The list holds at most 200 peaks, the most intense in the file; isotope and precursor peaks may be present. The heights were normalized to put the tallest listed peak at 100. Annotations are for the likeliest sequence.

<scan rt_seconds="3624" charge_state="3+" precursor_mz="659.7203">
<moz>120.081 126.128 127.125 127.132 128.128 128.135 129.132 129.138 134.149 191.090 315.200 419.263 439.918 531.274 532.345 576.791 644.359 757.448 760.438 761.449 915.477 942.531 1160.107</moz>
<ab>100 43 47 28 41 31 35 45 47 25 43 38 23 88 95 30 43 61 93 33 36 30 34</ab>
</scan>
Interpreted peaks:
120.081: Imm-F
532.345: b2
760.438: b4
531.274: y4
757.448: y6
134.149: tag reporter
127.125: tag reporter
129.138: tag reporter
644.359: y5
126.128: tag reporter
128.128: tag reporter
419.263: b1
129.132: tag reporter
128.135: tag reporter
127.132: tag reporter
Peptide call: (tmtpro)-NLPMISFLILPMQR
Estimated confidence: probable
Chemical formula: C85[13C]7H154N20[15N]2O21S2 | Measured neutral mass: 1976.139 Da | Residues whose order the peaks leave open: P3-M4, I5-L8, P11-R14

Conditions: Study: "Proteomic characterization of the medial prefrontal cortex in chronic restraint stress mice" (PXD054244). The sample derives from Mus musculus. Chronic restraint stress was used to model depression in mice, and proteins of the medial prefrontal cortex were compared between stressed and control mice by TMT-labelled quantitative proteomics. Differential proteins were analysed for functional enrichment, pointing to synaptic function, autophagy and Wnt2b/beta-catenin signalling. Conditions of this sample: material: medial prefrontal cortex. The proteins underwent trypsin digestion. What were the spectra measured on? Orbitrap Fusion Lumos.